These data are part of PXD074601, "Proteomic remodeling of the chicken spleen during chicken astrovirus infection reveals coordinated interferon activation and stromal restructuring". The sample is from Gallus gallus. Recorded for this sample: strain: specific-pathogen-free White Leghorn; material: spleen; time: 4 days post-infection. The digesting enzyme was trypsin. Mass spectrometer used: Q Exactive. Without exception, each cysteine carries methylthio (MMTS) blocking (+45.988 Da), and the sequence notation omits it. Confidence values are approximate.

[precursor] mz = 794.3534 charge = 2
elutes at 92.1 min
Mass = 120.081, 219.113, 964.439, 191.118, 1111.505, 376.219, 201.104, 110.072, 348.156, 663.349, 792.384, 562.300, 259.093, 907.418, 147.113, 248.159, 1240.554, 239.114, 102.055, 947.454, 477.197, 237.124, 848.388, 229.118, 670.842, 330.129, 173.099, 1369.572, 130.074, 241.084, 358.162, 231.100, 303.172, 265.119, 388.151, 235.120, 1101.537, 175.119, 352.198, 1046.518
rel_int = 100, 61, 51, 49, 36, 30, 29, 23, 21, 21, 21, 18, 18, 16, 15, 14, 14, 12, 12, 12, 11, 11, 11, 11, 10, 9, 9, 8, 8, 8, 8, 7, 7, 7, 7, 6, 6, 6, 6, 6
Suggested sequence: FAEEFGN[+0.9840]ETWGATK
Confidence: confident
Stretches of unproven order: F1-A2, G11-A12
Marked peaks: 102.055 is E immonium; 120.081 is F immonium; 147.113 is y1; 191.118 is a2; 201.104 is b2-H2O; 219.113 is b2; 231.100 is int(ET); 241.084 is int(EE-H2O); 248.159 is y2; 259.093 is int(EE); 330.129 is int(AEE); 348.156 is b3; 376.219 is y4; 477.197 is b4; 562.300 is y5; 663.349 is y6; 792.384 is y7; 907.418 is y8; 964.439 is y9; 1111.505 is y10; 1240.554 is y11